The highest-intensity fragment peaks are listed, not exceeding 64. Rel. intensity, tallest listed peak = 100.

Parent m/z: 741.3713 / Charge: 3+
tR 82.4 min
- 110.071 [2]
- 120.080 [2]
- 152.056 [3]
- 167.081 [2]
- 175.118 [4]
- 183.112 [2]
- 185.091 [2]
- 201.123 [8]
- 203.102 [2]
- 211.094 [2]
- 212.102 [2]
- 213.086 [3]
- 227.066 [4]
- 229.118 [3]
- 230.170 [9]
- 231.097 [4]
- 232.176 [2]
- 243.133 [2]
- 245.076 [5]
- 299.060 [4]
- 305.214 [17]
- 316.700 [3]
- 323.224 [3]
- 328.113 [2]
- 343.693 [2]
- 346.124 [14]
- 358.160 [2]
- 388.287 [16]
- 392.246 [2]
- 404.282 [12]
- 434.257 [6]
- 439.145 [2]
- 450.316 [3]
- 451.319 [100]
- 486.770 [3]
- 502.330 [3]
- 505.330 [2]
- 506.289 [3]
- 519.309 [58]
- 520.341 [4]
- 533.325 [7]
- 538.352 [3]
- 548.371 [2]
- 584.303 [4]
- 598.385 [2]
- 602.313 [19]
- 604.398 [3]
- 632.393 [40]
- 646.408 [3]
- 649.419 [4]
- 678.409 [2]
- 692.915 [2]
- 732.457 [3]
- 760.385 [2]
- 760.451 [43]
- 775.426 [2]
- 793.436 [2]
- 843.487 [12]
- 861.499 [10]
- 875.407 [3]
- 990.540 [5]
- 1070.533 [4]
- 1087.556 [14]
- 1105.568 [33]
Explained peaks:
451.319 y1 +K(tmtpro)
602.313 y2 +C(triox)
760.385 y4 +GT
875.407 y5 +D
404.282 b1 +(tmtpro)-V
519.309 b2 +D
632.393 b3 +I
760.451 b4 +Q
861.499 b5 +T
990.540 b6 +E
1105.568 b7 +D
584.303 y2-H2O
843.487 b5-H2O
1087.556 b7-H2O
604.398 a3
732.457 a4
201.123 int(DI-CO)
203.102 int(TE-CO)
213.086 int(TE-H2O)
227.066 int(ED-H2O)
229.118 int(DI)
231.097 int(TE)
243.133 int(LE)
245.076 int(ED)
328.113 int(TED-H2O)
346.124 int(TED)
358.160 int(EDL)
305.214 whole tag
Leading candidate: (tmtpro)-VDIQTEDLEDGTC(triox)K(tmtpro) - fairly confident, 90%
Modifications: a TMTpro tag on the N-terminus, trioxidation on C13 and a TMTpro tag on K14; Molecular formula: C79[13C]14H154N18[15N]4O37S; Theoretical neutral mass: 2221.0917 Da; Error: +0.2 ppm; Bonds covered: 11 of 13; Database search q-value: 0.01; Protein: Filamin-B (Flnb, Q80X90); Location: 2045-2058; Organism: Mus musculus; Neutral mass: 2221.092 Da

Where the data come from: Taxon: Mus musculus. Recorded for this sample: material: chondrocytes; extract: phosphopeptide enriched (Fe-NTA); fraction: 12. Digested with trypsin. Acquired on Orbitrap Fusion Lumos.